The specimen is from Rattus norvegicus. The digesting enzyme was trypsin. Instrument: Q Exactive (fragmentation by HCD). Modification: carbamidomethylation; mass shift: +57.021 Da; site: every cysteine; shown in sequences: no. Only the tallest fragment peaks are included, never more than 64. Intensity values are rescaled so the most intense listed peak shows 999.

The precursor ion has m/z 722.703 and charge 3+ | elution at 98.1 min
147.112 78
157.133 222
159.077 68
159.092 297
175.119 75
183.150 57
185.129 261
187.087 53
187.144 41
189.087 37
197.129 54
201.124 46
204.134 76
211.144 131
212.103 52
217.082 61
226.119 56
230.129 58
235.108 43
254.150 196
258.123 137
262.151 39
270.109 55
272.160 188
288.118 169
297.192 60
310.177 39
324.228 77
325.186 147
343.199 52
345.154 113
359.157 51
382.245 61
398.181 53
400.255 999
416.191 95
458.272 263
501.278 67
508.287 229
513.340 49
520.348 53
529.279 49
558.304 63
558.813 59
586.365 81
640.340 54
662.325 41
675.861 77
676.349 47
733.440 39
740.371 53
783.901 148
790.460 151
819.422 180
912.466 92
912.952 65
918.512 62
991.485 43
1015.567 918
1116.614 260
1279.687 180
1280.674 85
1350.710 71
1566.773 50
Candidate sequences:
  LASAWASEAYTPQGFKPVSR | confident, 99%
Modified residues: none; Formula: C99H148N26O29; Calculated mass: 2165.0906 Da; Intensity explained: 72%; Bond coverage: 17 of 19; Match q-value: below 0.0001; Order not shown by the fragments: L1-A2, P17-V18
Assignments: y1+ = 175.119, y2+ = 262.151, y4+ = 458.272, y5+ = 586.365, y6+ = 733.440, y7+ = 790.460, y8+ = 918.512, y9+ = 1015.567, y9++ = 508.287, y10+ = 1116.614, y10++ = 558.813, y11+ = 1279.687, y11++ = 640.340, y12+ = 1350.710, y12++ = 675.861, y13++ = 740.371, y14+ = 1566.773, y14++ = 783.901, y15++ = 819.422, y16++ = 912.466, y18++ = 991.485, b2+ = 185.129, b3+ = 272.160, b4+ = 343.199, b5+ = 529.279, b3-H2O+ = 254.150, b4-H2O+ = 325.186, a2+ = 157.133, int AS = 159.077, int SE-CO = 189.087, int PV = 197.129, int SE = 217.082, int PQ = 226.119, int AW-CO = 230.129, int AY = 235.108, int AW = 258.123, int ASE-H2O = 270.109, int ASE = 288.118, int SAW = 345.154, int ASEA = 359.157, int ASAW = 416.191, int PQGFK = 558.304, imm W = 159.092